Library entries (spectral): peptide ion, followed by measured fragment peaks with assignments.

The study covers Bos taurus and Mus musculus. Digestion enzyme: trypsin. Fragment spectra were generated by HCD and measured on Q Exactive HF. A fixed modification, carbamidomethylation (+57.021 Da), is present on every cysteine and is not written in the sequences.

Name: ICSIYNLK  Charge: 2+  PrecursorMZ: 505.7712
	70.066 / 104
	72.081 / 68
	84.045 / 32
	84.081 / 58 = K-NH3 immonium
	86.097 / 1000 = L/I immonium
	91.058 / 29
	101.071 / 31
	102.055 / 35
	110.072 / 42
	120.081 / 115
	129.102 / 146 = y1-H2O
	130.086 / 72 = y1-NH3
	131.118 / 253
	133.043 / 78 = C(cam) immonium
	136.076 / 241 = Y immonium
	147.112 / 137 = y1
	157.134 / 131
	159.092 / 24
	165.054 / 27
	167.056 / 32
	173.129 / 43 = SI-CO internal
	175.120 / 48
	183.113 / 40 = SI-H2O internal
	185.128 / 32
	187.144 / 103
	201.124 / 62 = SI internal
	210.024 / 29
	214.647 / 35
	214.774 / 47
	214.802 / 43
	215.137 / 25
	226.119 / 29
	228.133 / 26 = NL internal
	235.107 / 25
	235.144 / 70
	246.126 / 58 = a2
	246.182 / 55
	248.070 / 36 = CS internal
	257.096 / 54
	260.197 / 96 = y2
	261.159 / 55
	263.138 / 41
	274.121 / 106 = b2
	278.114 / 143 = YN internal
	279.136 / 26
	280.136 / 30
	300.062 / 30
	301.058 / 41
	343.144 / 70 = b3-H2O
	357.214 / 48 = y3-NH3
	361.154 / 74 = b3
	364.185 / 51 = SIY internal
	367.026 / 22
	374.238 / 104 = y3
	391.199 / 57 = IYN internal
	418.996 / 45
	478.231 / 51 = SIYN internal
	520.279 / 34 = y4-NH3
	537.302 / 137 = y4
	564.281 / 28
	591.311 / 26
	650.388 / 53 = y5
	737.422 / 153 = y6
	897.445 / 95 = y7
Assignment confidence: 0.99

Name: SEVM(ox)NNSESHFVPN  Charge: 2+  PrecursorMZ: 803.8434
	112.574 / 20
	120.081 / 48 = F immonium
	129.103 / 30
	133.061 / 77 = y1
	136.076 / 49
	143.761 / 19
	166.087 / 53
	171.078 / 22
	175.119 / 43
	189.088 / 70 = a2
	210.027 / 26
	213.087 / 138 = y2-NH3
	217.082 / 217 = b2
	230.089 / 17
	230.113 / 1000 = y2
	249.161 / 29
	273.115 / 18
	286.889 / 19
	301.774 / 23
	301.810 / 29
	316.151 / 65 = b3
	329.180 / 22 = y3
	343.392 / 18
	370.182 / 19
	372.171 / 40
	446.277 / 24
	447.278 / 25
	463.181 / 22 = b4
	471.238 / 23 = SHFV internal
	498.248 / 20
	500.941 / 18
	588.241 / 32
	590.266 / 19
	687.316 / 30
	702.288 / 43
	739.392 / 18
	786.425 / 65
	801.355 / 32
	816.323 / 60
	887.385 / 23
	915.394 / 75
	963.375 / 30
	998.429 / 40
	1034.440 / 35
	1045.416 / 18
	1049.437 / 22
	1062.440 / 39
	1067.449 / 38
	1103.455 / 33
	1131.447 / 48 = b10
	1144.514 / 27 = y10
	1186.509 / 31
	1214.518 / 71 = b11-CH4SO
	1250.513 / 49 = a11
	1261.500 / 27 = b11-NH3
	1278.513 / 93 = b11
	1285.588 / 22
	1313.590 / 58
	1349.599 / 24
	1377.601 / 65 = b12
	1637.502 / 20
Assignment confidence: 0.99

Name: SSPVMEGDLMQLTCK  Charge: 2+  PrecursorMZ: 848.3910
	121.763 / 153
	129.102 / 164 = y1-H2O
	167.982 / 173
	169.133 / 1000 = PV-CO internal
	175.117 / 153
	197.128 / 637 = PV internal
	250.147 / 164
	254.113 / 382 = b3-H2O
	285.154 / 223
	301.807 / 253
	307.143 / 333 = y2
	343.195 / 186 = a4
	369.173 / 159
	371.189 / 239 = b4
	408.186 / 244 = y3
	503.264 / 164 = y4-H2O
	521.276 / 327 = y4
	551.801 / 153
	780.371 / 197 = y6
	784.381 / 243
	893.457 / 259 = y7
	914.033 / 180
	1065.490 / 521 = y9
	1097.501 / 354
	1099.466 / 192
	1194.542 / 244 = y10
	1325.589 / 802 = y11
Assignment confidence: 0.99

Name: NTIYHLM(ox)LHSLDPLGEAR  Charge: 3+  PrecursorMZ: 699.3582
	147.623 / 54
	175.119 / 138 = y1
	187.144 / 87 = TI-CO internal
	188.103 / 167 = y3²⁺
	196.145 / 59
	198.088 / 120 = b2-H2O
	199.180 / 75
	214.252 / 275
	215.138 / 67 = TI internal
	216.099 / 278 = b2
	227.174 / 76
	246.156 / 194 = y2
	249.160 / 60
	301.128 / 107 = YH internal
	301.788 / 65
	303.111 / 85
	311.171 / 114 = b3-H2O
	342.707 / 55
	399.189 / 115
	414.213 / 141 = y4-H2O
	504.600 / 53
	511.859 / 67
	625.333 / 77 = y6-NH3
	642.355 / 1000 = y6
	677.819 / 75
	687.415 / 64
	757.382 / 130 = y7
	786.446 / 123
	787.451 / 143
	802.907 / 67 = y14²⁺
	852.441 / 94
	870.467 / 101 = y8
	885.497 / 95
	886.520 / 203
	911.507 / 158
	957.498 / 231 = y9
	972.442 / 74
	1094.558 / 134 = y10
	1095.546 / 115
	1113.617 / 73
	1114.631 / 172
	1156.565 / 77
	1278.182 / 64
	1290.645 / 64
Assignment confidence: 0.90
Runners-up: NTIYH(ox)LMLHSLDPLGEAR, 0.05